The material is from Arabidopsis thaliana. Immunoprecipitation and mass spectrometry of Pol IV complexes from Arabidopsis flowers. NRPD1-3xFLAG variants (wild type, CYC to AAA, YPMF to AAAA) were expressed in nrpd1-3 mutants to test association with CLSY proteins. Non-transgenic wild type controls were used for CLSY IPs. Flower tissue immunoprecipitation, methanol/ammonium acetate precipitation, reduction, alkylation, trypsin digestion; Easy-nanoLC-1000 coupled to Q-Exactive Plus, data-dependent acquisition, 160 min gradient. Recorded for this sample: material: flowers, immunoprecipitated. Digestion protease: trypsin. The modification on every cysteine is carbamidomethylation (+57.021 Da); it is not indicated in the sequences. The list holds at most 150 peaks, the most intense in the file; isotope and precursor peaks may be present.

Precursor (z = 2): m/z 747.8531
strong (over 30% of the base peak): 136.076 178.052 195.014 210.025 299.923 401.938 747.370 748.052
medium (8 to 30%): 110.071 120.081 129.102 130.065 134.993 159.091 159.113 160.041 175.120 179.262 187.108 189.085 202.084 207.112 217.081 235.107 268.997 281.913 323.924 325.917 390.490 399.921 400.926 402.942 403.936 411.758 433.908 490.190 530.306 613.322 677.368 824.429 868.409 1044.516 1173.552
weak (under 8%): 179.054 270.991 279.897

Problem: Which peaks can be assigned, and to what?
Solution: 175.120 y1, 530.306 y4, 677.368 y5, 824.429 y6, 1044.516 y8, 1173.552 y9, 235.107 b2, 490.190 b5-H2O, 207.112 a2, 120.081 imm F, 136.076 imm Y

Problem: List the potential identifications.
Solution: YASEGYFFQNIR (very strong)

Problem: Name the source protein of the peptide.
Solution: (thale cress) hypothetical protein (AT9943_LOCUS17815, A0A7G2F3S8), residues 128 to 139; number of other genes with the same peptide: 1.

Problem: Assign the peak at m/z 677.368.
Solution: The annotation at m/z 677.368 is y5, which stands for the last 5 residues (FQNIR), charge 1+.